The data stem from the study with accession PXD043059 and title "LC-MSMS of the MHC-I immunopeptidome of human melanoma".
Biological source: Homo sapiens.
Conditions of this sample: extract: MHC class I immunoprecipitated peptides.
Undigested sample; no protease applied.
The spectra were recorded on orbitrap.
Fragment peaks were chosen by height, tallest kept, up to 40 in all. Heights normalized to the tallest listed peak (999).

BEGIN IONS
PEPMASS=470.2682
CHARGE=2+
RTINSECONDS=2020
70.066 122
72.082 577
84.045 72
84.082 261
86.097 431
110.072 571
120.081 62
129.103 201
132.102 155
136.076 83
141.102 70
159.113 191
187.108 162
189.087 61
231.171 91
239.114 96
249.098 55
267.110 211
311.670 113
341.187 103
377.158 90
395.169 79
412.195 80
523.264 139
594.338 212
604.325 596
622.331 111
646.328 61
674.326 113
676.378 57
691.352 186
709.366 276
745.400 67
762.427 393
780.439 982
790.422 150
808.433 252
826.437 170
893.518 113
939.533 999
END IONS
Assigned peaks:
m/z 72.082: imm(V)
m/z 84.045: imm(E-H2O)
m/z 84.082: imm(K-NH3)
m/z 86.097: imm(L/I)
m/z 110.072: imm(H)
m/z 132.102: y1
m/z 159.113: int VS-CO
m/z 187.108: int VS
m/z 231.171: y2
m/z 239.114: a2
m/z 249.098: b2-H2O
m/z 267.110: b2
m/z 311.670: b5++
m/z 377.158: b3-H2O
m/z 395.169: b3
m/z 523.264: b4
m/z 594.338: a5
m/z 604.325: b5-H2O
m/z 622.331: b5
m/z 691.352: b6-H2O
m/z 709.366: b6
m/z 780.439: a7
m/z 790.422: b7-H2O
m/z 808.433: b7
m/z 939.533: precursor
Match: HEQKVSVI - 99%
Mods: none
Theoretical neutral mass: 938.5185 Da
Intensity explained: 80%
Cleavages seen: 6 of 7
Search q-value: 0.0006
Protein's organism: Homo sapiens
Observed mass: 938.522 Da
Order not shown by the fragments: H1-E2